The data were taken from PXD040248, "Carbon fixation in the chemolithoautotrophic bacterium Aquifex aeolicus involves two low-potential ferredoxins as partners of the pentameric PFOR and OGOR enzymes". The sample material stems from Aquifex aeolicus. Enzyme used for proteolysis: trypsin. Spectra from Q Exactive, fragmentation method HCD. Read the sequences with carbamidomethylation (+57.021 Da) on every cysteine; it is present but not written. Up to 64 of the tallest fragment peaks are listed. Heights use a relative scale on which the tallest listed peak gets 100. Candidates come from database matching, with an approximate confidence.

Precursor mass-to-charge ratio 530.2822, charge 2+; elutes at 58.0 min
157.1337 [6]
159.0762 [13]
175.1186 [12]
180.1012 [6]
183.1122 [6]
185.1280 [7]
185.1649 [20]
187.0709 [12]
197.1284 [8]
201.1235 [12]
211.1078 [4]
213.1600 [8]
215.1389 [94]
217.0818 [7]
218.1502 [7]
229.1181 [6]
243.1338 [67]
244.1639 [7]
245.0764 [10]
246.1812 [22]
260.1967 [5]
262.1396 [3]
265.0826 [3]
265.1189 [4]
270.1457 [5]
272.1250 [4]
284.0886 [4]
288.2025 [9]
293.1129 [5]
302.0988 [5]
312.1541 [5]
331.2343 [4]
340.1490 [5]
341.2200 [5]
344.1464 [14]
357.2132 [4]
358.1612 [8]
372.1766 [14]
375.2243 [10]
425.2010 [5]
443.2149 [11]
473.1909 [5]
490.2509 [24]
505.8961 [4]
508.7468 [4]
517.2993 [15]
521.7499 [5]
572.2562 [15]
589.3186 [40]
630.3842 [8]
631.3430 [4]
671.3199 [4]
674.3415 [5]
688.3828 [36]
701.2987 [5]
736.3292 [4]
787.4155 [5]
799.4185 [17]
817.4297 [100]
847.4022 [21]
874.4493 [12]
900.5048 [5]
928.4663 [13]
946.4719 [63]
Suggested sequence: IEEVVDEVK (confidence 0.99)
PTMs: none; Explained intensity: 66%; Backbone bonds with an ion: 7 of 8; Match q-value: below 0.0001; Observed mass: 1058.550 Da
Fragment matches:
m/z 201.1235: internal EV-CO
m/z 211.1078: internal EV-H2O
m/z 215.1389: a2
m/z 217.0818: internal DE-CO
m/z 229.1181: internal EV
m/z 243.1338: b2
m/z 245.0764: internal DE
m/z 246.1812: y2
m/z 340.1490: internal EEV-H2O
m/z 344.1464: internal VDE
m/z 357.2132: y3-H2O
m/z 358.1612: internal EEV
m/z 372.1766: b3
m/z 375.2243: y3
m/z 443.2149: internal EVVD
m/z 490.2509: y4
m/z 589.3186: y5
m/z 688.3828: y6
m/z 799.4185: y7-H2O
m/z 817.4297: y7
m/z 928.4663: y8-H2O
m/z 946.4719: y8